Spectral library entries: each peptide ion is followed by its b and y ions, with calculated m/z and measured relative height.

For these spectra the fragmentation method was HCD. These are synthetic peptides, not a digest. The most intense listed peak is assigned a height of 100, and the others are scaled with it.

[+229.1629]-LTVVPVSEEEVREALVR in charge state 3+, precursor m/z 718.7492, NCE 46
• 543.370 100 <b3>
• 175.119 89 <y1>
• 444.302 88 <b2>
• 642.439 73 <b4>
• 343.254 45 <b1>
• 458.309 26 <y4>
• 421.764 20 <y7++>
• 587.351 17 <y5>
• 756.904 12 <y13++>
• 274.187 7 <y2>
• 550.807 7 <y9++>
• 486.285 6 <y8++>
• 387.271 5 <y3>
• 1512.802 4 <y13>
• 838.560 3 <b6>
• 372.230 2 <y6++>
• 615.328 2 <y10++>
• 658.844 2 <y11++>
• 806.439 2 <y14++>
• 842.521 2 <y7>
• 884.488 2 <b14++>
• 848.970 1 <b13++>
• 906.497 1 <y16++>
• 1100.606 1 <y9>

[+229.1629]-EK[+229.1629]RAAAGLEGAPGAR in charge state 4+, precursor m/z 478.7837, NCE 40
• 400.230 100 <y4>
• 571.856 53 <b7++>
• 200.619 47 <y4++>
• 528.289 45 <y6>
• 303.178 44 <y3>
• 175.119 39 <y1>
• 721.430 39 <b10++>
• 692.919 29 <b9++>
• 381.573 27 <b7+++>
• 481.289 26 <b10+++>
• 462.282 22 <b9+++>
• 628.398 18 <b8++>
• 657.331 16 <y7>
• 419.268 10 <b8+++>
• 471.267 10 <y5>
• 543.345 10 <b6++>
• 291.529 6 <b3+++>
• 756.949 6 <b11++>
• 507.827 5 <b5++>
• 246.156 4 <y2>
• 359.213 4 <b1>
• 358.739 3 <b2++>
• 436.790 3 <b3++>
• 504.968 3 <b11+++>
• 827.437 3 <y9>
• 969.511 3 <y11>
• 338.887 2 <b5+++>
• 362.566 2 <b6+++>
• 518.641 2 <y14+++>
• 770.416 2 <y8>
• 898.474 2 <y10>
• 1142.705 2 <b7>
• 236.137 1 <y5++>
• 315.208 1 <b4+++>
• 1040.548 1 <y12>

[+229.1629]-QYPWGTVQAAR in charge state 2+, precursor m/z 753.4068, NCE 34
• 358.229 100 <b1>
• 985.521 77 <y9>
• 521.292 63 <b2>
• 1148.585 33 <y10>
• 175.119 27 <y1>
• 962.493 14 <b6>
• 702.389 12 <y7>
• 804.424 11 <b4>
• 888.469 11 <y8>
• 861.446 8 <b5>
• 1061.562 7 <b7>
• 317.193 6 <y3>
• 1189.620 6 <b8>
• 544.320 5 <y5>
• 246.156 4 <y2>
• 445.252 4 <y4>
• 574.796 3 <y10++>
• 645.368 3 <y6>
• 1260.657 3 <b9>

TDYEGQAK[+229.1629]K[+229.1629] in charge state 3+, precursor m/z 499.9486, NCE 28
• 495.329 100 <y5++>
• 559.850 58 <y6++>
• 641.382 51 <y7++>
• 402.789 26 <y3++>
• 217.082 15 <b2>
• 466.818 15 <y4++>
• 367.270 11 <y2++>
• 380.145 8 <b3>
• 698.895 8 <y8++>
• 376.276 5 <y1>
• 509.188 4 <b4>
• 765.305 1 <b7>

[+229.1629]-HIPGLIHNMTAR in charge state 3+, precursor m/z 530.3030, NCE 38
• 480.313 100 <b2>
• 367.229 72 <b1>
• 592.287 65 <y5>
• 729.346 56 <y6>
• 365.177 42 <y6++>
• 747.471 38 <b5>
• 317.697 35 <b4++>
• 634.387 35 <b4>
• 175.119 23 <y1>
• 478.244 23 <y4>
• 860.556 14 <b6>
• 1109.588 11 <y10>
• 842.430 10 <y7>
• 374.239 7 <b5++>
• 555.298 7 <y10++>
• 347.204 6 <y3>
• 556.332 6 <b8++>
• 577.366 5 <b3>
• 289.187 4 <b3++>
• 1012.536 4 <y9>
• 246.156 3 <y2>
• 421.719 3 <y7++>
• 499.311 3 <b7++>
• 184.118 2 <b1++>
• 506.771 2 <y9++>